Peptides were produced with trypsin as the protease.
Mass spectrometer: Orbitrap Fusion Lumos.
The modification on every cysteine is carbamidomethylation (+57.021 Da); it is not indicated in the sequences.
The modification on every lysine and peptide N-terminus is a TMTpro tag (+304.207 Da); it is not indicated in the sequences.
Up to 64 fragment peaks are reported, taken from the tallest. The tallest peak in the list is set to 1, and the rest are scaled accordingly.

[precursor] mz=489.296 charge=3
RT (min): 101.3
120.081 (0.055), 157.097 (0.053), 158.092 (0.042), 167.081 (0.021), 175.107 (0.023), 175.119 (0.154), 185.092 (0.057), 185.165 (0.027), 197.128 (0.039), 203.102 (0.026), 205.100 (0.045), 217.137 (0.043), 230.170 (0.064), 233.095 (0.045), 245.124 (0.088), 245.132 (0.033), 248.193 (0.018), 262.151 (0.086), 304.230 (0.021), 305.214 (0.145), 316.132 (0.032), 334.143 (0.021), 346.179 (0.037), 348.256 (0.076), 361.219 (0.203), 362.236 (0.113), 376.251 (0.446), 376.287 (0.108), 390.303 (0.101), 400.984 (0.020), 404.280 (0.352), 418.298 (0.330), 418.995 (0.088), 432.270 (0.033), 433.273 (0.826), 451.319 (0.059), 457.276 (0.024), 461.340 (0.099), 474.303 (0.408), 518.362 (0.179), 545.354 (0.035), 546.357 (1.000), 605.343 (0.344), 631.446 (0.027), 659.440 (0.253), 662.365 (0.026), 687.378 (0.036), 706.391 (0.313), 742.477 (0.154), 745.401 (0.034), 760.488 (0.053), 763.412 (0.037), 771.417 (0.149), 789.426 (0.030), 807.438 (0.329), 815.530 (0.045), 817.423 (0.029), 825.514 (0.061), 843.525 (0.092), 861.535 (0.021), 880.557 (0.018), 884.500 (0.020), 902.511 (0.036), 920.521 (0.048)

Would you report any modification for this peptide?
Negative.

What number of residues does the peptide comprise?
It has 11 residues.

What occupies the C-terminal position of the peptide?
Arginine, R.

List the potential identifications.
GAILTTMLVSR, probability 0.99

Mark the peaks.
y1-NH3 at 158.092, internal TT-CO at 175.107, y1 at 175.119, internal TT-H2O at 185.092, internal TT at 203.102, internal TM-CO at 205.100, internal ML-CO at 217.137, internal TM at 233.095, y2-NH3 at 245.124, internal ML at 245.132, y2 at 262.151, cleaved tag at 305.214, internal TTM-H2O at 316.132, internal TTM at 334.143, internal TML at 346.179, y3 at 361.219, b1 at 362.236, b2 at 433.273, y4-NH3 at 457.276, y4 at 474.303, a3 at 518.362, b3 at 546.357, y5 at 605.343, a4 at 631.446, b4 at 659.440, y6 at 706.391, b5-H2O at 742.477, b5 at 760.488, y7-H2O at 789.426, y7 at 807.438, b6-H2O at 843.525, b6 at 861.535, y8-H2O at 902.511, y8 at 920.521

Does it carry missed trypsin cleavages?
Missed sites: 0.